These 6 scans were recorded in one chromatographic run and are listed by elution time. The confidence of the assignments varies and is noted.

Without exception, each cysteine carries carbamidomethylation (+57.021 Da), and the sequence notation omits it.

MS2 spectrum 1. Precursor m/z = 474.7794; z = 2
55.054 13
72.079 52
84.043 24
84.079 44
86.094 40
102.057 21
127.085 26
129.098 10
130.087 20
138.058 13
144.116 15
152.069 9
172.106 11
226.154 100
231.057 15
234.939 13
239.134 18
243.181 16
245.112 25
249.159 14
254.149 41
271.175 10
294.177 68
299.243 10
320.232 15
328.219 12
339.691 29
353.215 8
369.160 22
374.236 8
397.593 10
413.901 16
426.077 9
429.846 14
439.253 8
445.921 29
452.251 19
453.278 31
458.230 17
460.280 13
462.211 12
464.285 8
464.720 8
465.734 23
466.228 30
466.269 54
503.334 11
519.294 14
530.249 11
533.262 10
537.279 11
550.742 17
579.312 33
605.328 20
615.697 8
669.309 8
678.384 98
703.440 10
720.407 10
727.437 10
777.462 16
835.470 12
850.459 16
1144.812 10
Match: K[Carbamyl]VVDVAFK
Probability: 0.80
Other contenders: [Carbamyl]-KVVDVAFK (0.10)
Assigned peaks, assuming the first:
m/z 678.384: y6
m/z 294.177: y2
m/z 466.269: parent-NH3++
m/z 72.079: Imm-V
m/z 84.079: Imm-K-NH3
m/z 254.149: b2-NH3
m/z 579.312: y5
m/z 339.691: y6++
m/z 130.087: y1-NH3
m/z 777.462: y7
m/z 243.181: a2
m/z 144.116: a1
m/z 271.175: b2
m/z 353.215: b3-NH3
m/z 464.285: y4

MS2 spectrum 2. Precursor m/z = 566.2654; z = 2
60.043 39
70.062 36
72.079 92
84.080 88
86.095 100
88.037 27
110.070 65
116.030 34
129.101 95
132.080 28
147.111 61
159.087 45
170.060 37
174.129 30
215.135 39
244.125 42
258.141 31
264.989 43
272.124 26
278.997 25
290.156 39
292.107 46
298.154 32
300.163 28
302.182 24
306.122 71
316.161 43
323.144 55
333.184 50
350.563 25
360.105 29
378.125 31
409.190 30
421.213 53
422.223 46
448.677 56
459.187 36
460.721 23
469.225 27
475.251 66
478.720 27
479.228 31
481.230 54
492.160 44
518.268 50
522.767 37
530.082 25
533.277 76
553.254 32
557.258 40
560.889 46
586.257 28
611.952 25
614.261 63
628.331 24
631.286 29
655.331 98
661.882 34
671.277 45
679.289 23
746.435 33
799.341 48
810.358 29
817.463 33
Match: [Formyl]-FDSVHGQWK
Probability: 0.85
Molecular formula: C52H70N14O15; Theoretical neutral mass: 1130.5145 Da; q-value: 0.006; Order not shown by the fragments: F1-D2
Assigned peaks:
m/z 655.331: y5
m/z 129.101: y1-H2O
m/z 72.079: Imm-V
m/z 84.080: Imm-K-NH3
m/z 110.070: Imm-H
m/z 614.261: b5
m/z 147.111: y1
m/z 323.144: HGQ internal
m/z 421.213: y7++
m/z 518.268: y4
m/z 799.341: b7
m/z 671.277: b6
m/z 316.161: y2-NH3
m/z 557.258: parent-H2O++
m/z 60.043: Imm-S
m/z 459.187: b4-H2O
m/z 378.125: b3
m/z 586.257: a5
m/z 88.037: Imm-D

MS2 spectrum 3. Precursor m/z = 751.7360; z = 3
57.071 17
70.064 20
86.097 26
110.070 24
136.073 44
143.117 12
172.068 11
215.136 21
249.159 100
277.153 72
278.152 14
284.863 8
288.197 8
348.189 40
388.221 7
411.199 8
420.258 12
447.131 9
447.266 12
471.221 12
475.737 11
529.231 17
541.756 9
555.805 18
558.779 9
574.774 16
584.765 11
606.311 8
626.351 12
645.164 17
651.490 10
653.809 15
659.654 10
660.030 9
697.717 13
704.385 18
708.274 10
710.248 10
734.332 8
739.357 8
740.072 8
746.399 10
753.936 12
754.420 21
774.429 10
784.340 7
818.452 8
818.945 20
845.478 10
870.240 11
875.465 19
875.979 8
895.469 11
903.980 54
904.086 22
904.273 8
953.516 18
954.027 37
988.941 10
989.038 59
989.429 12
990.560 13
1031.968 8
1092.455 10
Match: YIAVGNEVSPIHQASLAQSLR
Probability: 0.90
Molecular formula: C99H161N29O31; Theoretical neutral mass: 2252.1913 Da; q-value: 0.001; Order not shown by the fragments: Y1-I2, S9-I11, H12-Q13, A14-R21
Assigned peaks:
m/z 249.159: a2
m/z 277.153: b2
m/z 989.038: y19++
m/z 903.980: y17++
m/z 136.073: Imm-Y
m/z 348.189: b3
m/z 86.097: Imm-L/I
m/z 110.070: Imm-H
m/z 70.064: Imm-P
m/z 875.465: y16++
m/z 555.805: y10++
m/z 704.385: y13++
m/z 953.516: y18++
m/z 447.266: b4
m/z 753.936: y14++
m/z 895.469: y17-NH3++
m/z 845.478: y8
m/z 818.452: y15++

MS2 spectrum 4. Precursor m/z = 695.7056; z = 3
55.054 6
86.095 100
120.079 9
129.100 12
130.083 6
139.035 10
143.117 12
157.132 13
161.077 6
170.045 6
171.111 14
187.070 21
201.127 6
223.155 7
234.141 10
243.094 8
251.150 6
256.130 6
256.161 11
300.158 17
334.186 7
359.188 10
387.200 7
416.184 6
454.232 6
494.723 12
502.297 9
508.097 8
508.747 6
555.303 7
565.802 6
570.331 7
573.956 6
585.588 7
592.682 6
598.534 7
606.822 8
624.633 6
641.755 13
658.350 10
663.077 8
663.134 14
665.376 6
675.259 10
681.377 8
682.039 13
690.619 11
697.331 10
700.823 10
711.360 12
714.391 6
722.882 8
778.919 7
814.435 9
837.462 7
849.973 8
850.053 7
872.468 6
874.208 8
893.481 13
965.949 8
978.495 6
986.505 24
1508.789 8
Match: LGESAAIEALKEWGQPK[Carbamyl]SK
Probability: 0.40
Other contenders: LGESAAIEAIKEWGQPK[Carbamyl]SK (0.40)
Assigned peaks, assuming the first:
m/z 86.095: Imm-L/I
m/z 986.505: y18++
m/z 300.158: b3
m/z 171.111: b2
m/z 893.481: y16++
m/z 143.117: a2
m/z 129.100: y1-H2O
m/z 234.141: y2
m/z 502.297: y4
m/z 814.435: y14++
m/z 606.822: b12++
m/z 849.973: y15++
m/z 778.919: y13++
m/z 130.083: y1-NH3
m/z 565.802: y9++

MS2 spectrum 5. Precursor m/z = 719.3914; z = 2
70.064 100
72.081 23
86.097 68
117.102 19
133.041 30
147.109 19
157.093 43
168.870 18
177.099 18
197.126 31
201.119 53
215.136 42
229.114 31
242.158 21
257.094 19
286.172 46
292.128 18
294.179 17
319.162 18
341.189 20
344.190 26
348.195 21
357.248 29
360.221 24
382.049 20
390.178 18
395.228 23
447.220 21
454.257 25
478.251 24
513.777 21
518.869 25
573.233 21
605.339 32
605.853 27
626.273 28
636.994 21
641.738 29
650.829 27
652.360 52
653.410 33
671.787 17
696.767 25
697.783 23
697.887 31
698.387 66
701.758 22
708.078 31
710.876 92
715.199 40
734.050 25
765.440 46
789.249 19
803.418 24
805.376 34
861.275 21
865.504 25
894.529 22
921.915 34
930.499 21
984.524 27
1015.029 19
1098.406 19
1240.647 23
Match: LDLCK[Carbamyl]LGSLTFK
Probability: 0.40
Assigned peaks:
m/z 710.876: parent-NH3++
m/z 86.097: Imm-L/I
m/z 201.119: a2
m/z 652.360: y6
m/z 765.440: y7
m/z 605.339: y10++
m/z 229.114: b2
m/z 133.041: Imm-C(cam)
m/z 395.228: y3
m/z 513.777: b9-NH3++
m/z 294.179: y2

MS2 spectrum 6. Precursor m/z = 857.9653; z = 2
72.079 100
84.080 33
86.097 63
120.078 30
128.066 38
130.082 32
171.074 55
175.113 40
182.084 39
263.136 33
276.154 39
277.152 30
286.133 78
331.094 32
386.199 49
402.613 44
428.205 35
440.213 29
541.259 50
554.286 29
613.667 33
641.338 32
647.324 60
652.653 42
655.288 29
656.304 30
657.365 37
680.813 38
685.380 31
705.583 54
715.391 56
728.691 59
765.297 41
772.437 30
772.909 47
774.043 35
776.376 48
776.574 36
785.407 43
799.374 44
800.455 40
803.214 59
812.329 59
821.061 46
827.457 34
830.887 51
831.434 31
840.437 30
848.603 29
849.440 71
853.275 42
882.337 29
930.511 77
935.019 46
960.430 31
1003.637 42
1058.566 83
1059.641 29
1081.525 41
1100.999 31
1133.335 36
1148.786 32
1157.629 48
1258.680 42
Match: no peptide assigned

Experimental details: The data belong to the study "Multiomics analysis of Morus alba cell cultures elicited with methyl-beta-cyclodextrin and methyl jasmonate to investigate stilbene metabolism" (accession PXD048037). This sample is of Morus alba origin. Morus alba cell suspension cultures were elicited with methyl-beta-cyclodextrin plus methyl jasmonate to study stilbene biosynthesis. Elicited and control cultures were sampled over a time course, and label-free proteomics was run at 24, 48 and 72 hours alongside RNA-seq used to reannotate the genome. Sample details: material: suspension culture cells; extract: total protein, phenol extraction, tryptic digest. Protease for the digest: trypsin. Spectra from 6550 iFunnel Q-TOF LC/MS, fragmentation method CID.